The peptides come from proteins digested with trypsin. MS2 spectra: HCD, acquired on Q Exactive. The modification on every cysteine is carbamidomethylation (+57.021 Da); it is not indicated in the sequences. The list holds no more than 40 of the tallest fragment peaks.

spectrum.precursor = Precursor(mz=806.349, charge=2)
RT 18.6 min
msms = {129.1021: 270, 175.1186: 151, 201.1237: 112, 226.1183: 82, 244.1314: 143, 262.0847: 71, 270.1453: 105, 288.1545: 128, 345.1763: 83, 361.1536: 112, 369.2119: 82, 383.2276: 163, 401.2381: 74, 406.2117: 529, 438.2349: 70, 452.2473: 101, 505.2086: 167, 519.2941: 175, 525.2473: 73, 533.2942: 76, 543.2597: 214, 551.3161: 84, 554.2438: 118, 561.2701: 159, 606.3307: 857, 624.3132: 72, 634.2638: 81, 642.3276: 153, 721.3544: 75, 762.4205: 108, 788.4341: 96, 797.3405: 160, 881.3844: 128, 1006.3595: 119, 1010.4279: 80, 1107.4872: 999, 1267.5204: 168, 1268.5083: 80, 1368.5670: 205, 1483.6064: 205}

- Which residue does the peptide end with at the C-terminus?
  R, arginine.

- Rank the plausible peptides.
  KDTCPECDGAGFVR
Posterior probability: 0.99

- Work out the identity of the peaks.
  1107.4872 = y10; 606.3307 = y6; 1368.5670 = y12; 1483.6064 = y13; 1267.5204 = y11; 505.2086 = b4; 797.3405 = parent-H2O^2; 175.1186 = y1; 244.1314 = b2; 881.3844 = y8; 1006.3595 = b8; 554.2438 = y10^2; 345.1763 = b3; 226.1183 = b2-H2O; 634.2638 = y11^2; 1010.4279 = y9; 721.3544 = y7; 262.0847 = int. TC

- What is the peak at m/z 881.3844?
  You are looking at y8 at m/z 881.3844, which corresponds to the last 8 residues (CDGAGFVR), charge 1+.

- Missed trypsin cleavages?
  n = 1; after K1.

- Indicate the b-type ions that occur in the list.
  b2, b3, b4 and b8.